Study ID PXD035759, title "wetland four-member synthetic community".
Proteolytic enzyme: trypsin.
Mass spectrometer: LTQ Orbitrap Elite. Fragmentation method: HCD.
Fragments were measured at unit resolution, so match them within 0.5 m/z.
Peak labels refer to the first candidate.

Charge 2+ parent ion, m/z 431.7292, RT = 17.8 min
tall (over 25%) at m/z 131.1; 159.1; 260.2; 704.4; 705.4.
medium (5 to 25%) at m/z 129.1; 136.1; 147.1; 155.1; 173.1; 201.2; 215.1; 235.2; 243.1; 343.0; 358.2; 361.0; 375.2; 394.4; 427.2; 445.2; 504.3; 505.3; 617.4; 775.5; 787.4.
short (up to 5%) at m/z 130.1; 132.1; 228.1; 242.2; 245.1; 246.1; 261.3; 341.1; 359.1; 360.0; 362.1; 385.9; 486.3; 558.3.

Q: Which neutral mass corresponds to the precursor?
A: It is 861.444 Da, since (m/z − 1.00728) × 2 gives that value.

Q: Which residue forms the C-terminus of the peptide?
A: Lysine, i.e. K.

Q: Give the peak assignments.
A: 147.1 = y1+, 260.2 = y2+, 375.2 = y3+, 504.3 = y4+, 617.4 = y5+, 704.4 = y6+, 775.5 = y7+, 159.1 = b2+, 246.1 = b3+, 129.1 = y1-H2O+, 242.2 = y2-H2O+, 243.1 = y2-NH3+, 358.2 = y3-NH3+, 486.3 = y4-H2O+, 228.1 = b3-H2O+, 341.1 = b4-H2O+, 131.1 = a2+, 505.3 = y4+ 13C, 705.4 = y6+ 13C

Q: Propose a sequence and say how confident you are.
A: SASLEDLK (prob. 99%)